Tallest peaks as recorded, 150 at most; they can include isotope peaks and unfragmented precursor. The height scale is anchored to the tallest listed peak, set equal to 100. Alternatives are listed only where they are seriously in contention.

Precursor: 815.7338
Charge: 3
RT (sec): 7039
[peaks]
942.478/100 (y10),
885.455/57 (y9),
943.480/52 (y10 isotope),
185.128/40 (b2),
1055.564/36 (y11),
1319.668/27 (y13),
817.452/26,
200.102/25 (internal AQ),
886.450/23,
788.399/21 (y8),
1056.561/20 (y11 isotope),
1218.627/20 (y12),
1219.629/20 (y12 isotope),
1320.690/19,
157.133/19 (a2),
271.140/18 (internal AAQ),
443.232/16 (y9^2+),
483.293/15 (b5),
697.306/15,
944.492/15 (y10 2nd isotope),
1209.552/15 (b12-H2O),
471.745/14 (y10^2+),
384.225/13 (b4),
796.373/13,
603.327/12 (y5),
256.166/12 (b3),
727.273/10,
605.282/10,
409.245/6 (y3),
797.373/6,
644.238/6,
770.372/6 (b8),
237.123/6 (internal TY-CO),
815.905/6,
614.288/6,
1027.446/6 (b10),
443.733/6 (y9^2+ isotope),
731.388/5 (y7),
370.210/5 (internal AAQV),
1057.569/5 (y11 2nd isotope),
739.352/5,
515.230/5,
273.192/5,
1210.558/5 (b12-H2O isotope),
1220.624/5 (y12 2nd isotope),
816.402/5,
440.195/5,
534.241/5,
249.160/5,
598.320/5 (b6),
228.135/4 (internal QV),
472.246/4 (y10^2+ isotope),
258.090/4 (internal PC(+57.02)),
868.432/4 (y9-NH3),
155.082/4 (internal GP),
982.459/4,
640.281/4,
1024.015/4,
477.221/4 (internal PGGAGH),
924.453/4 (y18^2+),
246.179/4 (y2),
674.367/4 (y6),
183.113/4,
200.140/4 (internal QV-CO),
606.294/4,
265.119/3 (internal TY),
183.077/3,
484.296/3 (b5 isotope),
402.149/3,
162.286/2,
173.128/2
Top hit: IAAQVDDGPC(+57.02)VTYIGPGGAGHYVK
Match probability: 99%
PTMs: carbamidomethylation on C10; Elemental formula: C108H165N29O34S; Share of listed intensity explained: 77%; Neutral mass: 2444.180 Da

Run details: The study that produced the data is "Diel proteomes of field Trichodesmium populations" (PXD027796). Proteins were digested with trypsin. Acquired on Q Exactive HF.